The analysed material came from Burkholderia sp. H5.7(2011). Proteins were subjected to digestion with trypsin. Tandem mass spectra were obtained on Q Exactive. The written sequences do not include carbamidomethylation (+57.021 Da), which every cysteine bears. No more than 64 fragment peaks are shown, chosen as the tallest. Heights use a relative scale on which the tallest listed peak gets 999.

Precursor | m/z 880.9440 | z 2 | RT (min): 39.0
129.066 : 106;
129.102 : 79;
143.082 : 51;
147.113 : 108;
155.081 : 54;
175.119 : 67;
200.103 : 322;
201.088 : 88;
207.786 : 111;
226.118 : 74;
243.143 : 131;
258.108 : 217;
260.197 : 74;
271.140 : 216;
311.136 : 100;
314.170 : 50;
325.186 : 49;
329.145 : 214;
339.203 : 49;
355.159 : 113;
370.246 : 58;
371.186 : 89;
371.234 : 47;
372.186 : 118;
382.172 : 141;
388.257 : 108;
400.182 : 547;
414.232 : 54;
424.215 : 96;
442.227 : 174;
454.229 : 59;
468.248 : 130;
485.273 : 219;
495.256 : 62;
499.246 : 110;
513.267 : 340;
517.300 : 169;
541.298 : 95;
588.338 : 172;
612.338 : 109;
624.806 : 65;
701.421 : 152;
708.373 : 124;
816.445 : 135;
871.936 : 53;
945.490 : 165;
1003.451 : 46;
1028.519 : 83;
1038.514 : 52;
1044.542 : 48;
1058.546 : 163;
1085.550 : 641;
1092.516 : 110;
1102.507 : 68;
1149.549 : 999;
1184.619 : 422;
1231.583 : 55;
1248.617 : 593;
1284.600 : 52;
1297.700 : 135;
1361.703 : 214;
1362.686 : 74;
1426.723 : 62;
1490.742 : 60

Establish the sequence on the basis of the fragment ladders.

The precursor, m/z 880.9440 with charge state 2+, has neutral mass 1759.873 Da.

For the y series, read from the C-terminus and start from water plus a proton (19.018):
y1 147.113: +128.095 = K
y2 260.197: +113.084 = L/I
y3 388.257: +128.060 = Q
y4 517.300: +129.043 = E
y5 588.338: +71.038 = A
y6 701.421: +113.083 = L/I
y7 816.445: +115.024 = D
y8 945.490: +129.045 = E
y9 1092.516: +147.026 = M(+15.99)
y10 1149.549: +57.033 = G
y11 1248.617: +99.068 = V
y12 1361.703: +113.086 = L/I
y13 1490.742: +129.039 = E
Last y ion to whole peptide (MH+): 270.14 = a gap that could be N + R

b series, read from the N-terminus, beginning at a proton (1.007):
b2 143.082: +142.075 = a gap consistent with A + A
b3 200.103: +57.021 = G
b4 271.140: +71.037 = A
b5 400.182: +129.042 = E
b6 513.267: +113.085 = L/I
b7 612.338: +99.071 = V

Result: (142.075 Da)GAELVGM(ox)EDLAEQLK, incomplete where a mass is shown. Mass does not tell L from I, so L stands for either.

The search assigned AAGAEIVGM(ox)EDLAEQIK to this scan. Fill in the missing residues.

The gap of 142.075 is AA, calculated 142.074.
The peptide's calculated mass is 1759.866 Da.

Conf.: 99%
What each peak is:
147.113 y1+
260.197 y2+
388.257 y3+
517.300 y4+
588.338 y5+
701.421 y6+
816.445 y7+
945.490 y8+
1092.516 y9+
1149.549 y10+
1248.617 y11+
624.806 y11++
1361.703 y12+
1490.742 y13+
143.082 b2+
200.103 b3+
271.140 b4+
400.182 b5+
513.267 b6+
612.338 b7+
129.102 y1-H2O+
370.246 y3-H2O+
371.234 y3-NH3+
1085.550 y10-CH4SO+
1184.619 y11-CH4SO+
1231.583 y11-NH3+
1297.700 y12-CH4SO+
382.172 b5-H2O+
495.256 b6-H2O+
372.186 a5+
485.273 a6+
871.936 precursor-H2O++
129.066 internal-AG
201.088 internal-AE
258.108 internal-EQ
311.136 internal-AEQ-H2O
314.170 internal-AEI
329.145 internal-AEQ
442.227 internal-LAEQ